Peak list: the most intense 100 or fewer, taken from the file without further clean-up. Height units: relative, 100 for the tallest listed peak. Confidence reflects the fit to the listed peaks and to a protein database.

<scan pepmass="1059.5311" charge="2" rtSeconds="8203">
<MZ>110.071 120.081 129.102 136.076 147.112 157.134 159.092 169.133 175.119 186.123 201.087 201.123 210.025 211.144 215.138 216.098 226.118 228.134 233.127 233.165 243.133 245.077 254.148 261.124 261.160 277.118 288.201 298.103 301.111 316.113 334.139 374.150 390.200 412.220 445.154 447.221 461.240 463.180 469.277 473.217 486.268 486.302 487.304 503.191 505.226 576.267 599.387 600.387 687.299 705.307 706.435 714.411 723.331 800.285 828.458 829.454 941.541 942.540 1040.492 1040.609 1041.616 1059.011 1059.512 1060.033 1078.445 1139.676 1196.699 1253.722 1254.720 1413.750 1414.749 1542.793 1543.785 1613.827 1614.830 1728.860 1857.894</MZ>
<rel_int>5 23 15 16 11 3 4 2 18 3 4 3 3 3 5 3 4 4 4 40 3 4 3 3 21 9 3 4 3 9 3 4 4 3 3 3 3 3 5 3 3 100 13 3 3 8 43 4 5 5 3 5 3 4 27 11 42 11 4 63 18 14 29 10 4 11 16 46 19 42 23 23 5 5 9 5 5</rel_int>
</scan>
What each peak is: no assignments
Proposed peptide: no reliable match

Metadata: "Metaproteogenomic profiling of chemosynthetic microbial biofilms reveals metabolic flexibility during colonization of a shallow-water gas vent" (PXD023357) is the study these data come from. The sample: organism: microbial mat metagenome (Epsilon- and Gammaproteobacteria); material: filamentous microbial biofilm; setting: shallow-water marine gas vent, about 3 m depth; extract: total protein, Laemmli buffer and urea, in-gel trypsin digest; method: label-free nanoLC-MS/MS, C18, Q Exactive HF, data-dependent acquisition. Digested with trypsin.